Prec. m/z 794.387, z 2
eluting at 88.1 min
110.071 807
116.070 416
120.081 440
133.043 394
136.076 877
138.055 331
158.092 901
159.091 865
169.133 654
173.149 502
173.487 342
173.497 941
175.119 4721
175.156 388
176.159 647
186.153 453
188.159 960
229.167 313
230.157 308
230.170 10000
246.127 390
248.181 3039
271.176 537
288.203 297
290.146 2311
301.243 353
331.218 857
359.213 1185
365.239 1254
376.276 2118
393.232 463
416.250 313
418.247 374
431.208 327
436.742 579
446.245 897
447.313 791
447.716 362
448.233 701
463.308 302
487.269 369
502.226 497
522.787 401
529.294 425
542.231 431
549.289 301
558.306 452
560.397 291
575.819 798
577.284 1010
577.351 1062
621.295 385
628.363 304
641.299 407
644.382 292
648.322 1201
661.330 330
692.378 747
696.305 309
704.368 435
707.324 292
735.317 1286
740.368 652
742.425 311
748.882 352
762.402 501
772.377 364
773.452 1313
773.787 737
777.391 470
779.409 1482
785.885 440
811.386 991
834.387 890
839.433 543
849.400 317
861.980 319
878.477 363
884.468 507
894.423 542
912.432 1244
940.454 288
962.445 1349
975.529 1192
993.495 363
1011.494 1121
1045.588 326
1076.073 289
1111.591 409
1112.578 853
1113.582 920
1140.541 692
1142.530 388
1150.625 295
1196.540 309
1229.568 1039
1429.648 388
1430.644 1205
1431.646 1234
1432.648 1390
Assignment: [+229.1629]-ESMAYTVEC[+57.0215]LR
Confidence: 0.99
Monoisotopic mass: 1586.7636 Da; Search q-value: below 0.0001
Peak identities: C(cam) immonium at 133.04; Y immonium at 136.08; y1-NH3 at 158.09; y1 at 175.12; whole tag at 230.17; y2-NH3 at 271.18; y2 at 288.20; a1 at 331.22; b1 at 359.21; a2 at 418.25; y3-NH3 at 431.21; b2 at 446.25; y3 at 448.23; a3 at 549.29; b3 at 577.28; b4 at 648.32; y6 at 777.39; b5 at 811.39; b6-H2O at 894.42; b6 at 912.43; y7 at 940.45; b7-H2O at 993.50; b7 at 1011.49; b8 at 1140.54; y9 at 1142.53; y10 at 1229.57

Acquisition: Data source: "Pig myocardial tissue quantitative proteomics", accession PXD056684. Origin (species): Sus scrofa domesticus. Experimental condition: strain: Large White; material: myocardial tissue. Protease used: trypsin. Acquisition: HCD on Orbitrap Fusion.